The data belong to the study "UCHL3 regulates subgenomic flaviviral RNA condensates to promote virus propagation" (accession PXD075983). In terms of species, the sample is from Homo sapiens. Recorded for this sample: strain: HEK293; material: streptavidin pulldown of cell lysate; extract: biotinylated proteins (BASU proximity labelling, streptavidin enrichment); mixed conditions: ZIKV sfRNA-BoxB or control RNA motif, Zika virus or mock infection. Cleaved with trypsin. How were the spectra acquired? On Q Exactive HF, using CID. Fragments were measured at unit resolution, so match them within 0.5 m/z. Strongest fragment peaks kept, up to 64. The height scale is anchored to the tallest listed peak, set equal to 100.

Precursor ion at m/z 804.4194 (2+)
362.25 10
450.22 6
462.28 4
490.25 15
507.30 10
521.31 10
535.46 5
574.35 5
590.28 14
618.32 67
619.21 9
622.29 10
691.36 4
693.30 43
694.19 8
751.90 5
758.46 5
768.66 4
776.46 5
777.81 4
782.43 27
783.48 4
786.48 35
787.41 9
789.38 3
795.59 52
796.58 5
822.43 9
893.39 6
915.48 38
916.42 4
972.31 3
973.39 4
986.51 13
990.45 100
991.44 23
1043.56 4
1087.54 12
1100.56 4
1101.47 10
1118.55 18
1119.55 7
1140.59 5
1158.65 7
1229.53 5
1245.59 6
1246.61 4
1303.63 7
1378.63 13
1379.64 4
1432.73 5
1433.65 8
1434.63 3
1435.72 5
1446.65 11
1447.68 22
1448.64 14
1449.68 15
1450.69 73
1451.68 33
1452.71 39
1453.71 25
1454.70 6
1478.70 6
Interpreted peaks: {"b(1)": 362.25, "y(4)": 450.22, "a(2)": 462.28, "b(2)": 490.25, "y(5)": 521.31, "a(3)": 590.28, "b(3)": 618.32, "b(3) iso1": 619.21, "y(6)": 622.29, "y(7)": 693.30, "y(7) iso1": 694.19, "a(5)": 758.46, "b(5)": 786.48, "b(5) iso1": 787.41, "parent-H2O^2+": 795.59, "y(8)": 822.43, "y(9)": 893.39, "b(6)": 915.48, "b(6) iso1": 916.42, "y(10)-NH3": 973.39, "b(7)": 986.51, "y(10)": 990.45, "y(10) iso1": 991.44, "b(8)": 1087.54, "y(11)-H2O": 1100.56, "y(11)-NH3": 1101.47, "y(11)": 1118.55, "y(11) iso1": 1119.55, "b(9)-H2O": 1140.59, "b(9)": 1158.65, "y(12)-NH3": 1229.53, "b(10)": 1245.59, "b(12)": 1433.65, "b(12) iso1": 1434.63}
What it could be:
1. [TMTpro]-GQQPAEATASTSR	99%
Modified residues: a TMTpro tag on the N-terminus | Formula: C59[13C]7H111N19[15N]2O25 | Calculated monoisotopic mass: 1606.8236 Da | Matched intensity: 61% | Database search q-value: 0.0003 | Protein match: Paraneoplastic antigen-like protein 8A (PNMA8A, Q86V59) | Order not shown by the fragments: T11-S12